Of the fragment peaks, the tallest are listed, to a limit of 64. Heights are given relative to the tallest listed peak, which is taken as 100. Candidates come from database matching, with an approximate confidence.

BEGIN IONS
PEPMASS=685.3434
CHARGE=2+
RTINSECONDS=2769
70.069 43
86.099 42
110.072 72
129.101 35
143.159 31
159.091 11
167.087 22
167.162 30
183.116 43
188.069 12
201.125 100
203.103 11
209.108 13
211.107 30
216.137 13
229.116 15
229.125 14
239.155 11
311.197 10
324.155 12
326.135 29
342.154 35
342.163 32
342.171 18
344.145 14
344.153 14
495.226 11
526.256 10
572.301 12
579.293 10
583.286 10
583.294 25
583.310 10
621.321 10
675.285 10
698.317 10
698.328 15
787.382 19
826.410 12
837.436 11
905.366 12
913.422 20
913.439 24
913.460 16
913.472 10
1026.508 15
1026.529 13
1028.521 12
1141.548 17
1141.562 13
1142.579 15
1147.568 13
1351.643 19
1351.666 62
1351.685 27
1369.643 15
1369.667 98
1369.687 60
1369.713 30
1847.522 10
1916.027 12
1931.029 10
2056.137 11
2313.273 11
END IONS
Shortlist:
* EVDLSKDIQHW (99%)
PTMs: none
Chemical formula: C61H92N16O20
Intensity explained: 41%
Cleavages seen: 7 of 10
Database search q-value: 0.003
Observed mass: 1368.672 Da
Assigned peaks: y2 (342.154), y4 (583.294), y5 (698.328), y6 (826.410), y7 (913.460), y8 (1026.529), y9 (1141.562), b2 (229.116), b3 (344.145), b7 (787.382), b9 (1028.521), b2-H2O (211.107), b3-H2O (326.135), b5-H2O (526.256), b10-H2O (1147.568), a2 (201.125), precursor (1369.667), imm L/I (86.099), imm H (110.072), imm W (159.091)

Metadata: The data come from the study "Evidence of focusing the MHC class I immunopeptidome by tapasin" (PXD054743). The sample is from Homo sapiens. Sample conditions: strain: LCL 721.220; material: B-lymphoblast cell line; genotype: HLA-B*44:02 with tapasin; extract: MHC class I immunoaffinity purified peptides, acid eluted; fraction: 1. Data were acquired on peptides that had not been treated with a protease. Acquired on TripleTOF 5600.